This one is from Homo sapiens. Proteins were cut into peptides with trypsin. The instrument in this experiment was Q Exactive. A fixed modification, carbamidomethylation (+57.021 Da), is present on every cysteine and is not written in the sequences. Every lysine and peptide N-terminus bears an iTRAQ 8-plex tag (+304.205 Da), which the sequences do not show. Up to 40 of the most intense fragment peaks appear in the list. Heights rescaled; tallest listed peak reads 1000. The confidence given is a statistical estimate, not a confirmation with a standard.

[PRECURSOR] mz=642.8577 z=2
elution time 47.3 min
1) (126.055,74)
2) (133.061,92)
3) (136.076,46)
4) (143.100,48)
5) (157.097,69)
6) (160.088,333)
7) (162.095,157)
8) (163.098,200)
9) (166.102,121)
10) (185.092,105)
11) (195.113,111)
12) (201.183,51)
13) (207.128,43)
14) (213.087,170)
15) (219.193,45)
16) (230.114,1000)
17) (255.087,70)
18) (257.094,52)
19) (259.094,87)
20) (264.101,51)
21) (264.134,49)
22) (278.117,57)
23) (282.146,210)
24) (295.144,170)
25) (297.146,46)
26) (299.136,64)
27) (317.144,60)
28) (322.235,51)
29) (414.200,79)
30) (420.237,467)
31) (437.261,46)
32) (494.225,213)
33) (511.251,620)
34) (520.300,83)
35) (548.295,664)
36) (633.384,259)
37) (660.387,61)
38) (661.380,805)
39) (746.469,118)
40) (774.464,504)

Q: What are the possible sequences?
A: DQLLPPSPN
Reliability: confident

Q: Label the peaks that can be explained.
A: y1+ 133.061, y2+ 230.114, y3+ 317.144, y4+ 414.200, y5+ 511.251, b1+ 420.237, b2+ 548.295, b3+ 661.380, b4+ 774.464, y2-NH3+ 213.087, y3-H2O+ 299.136, y5-NH3+ 494.225, a2+ 520.300, a3+ 633.384, a4+ 746.469, int(PS-CO) 157.097, int(PS) 185.092, int(PP) 195.113, int(PPS-H2O) 264.134, int(PPS) 282.146

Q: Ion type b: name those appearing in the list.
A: b1, b2, b3 and b4.

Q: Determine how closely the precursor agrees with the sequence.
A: The calculated m/z equals 642.8587; accordingly, the error equals -1.5 ppm.

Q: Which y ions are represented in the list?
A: y1, y2, y3, y4 and y5.

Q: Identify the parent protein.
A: Collagen alpha-1(VI) chain (COL6A1, P12109), residues 712 to 720.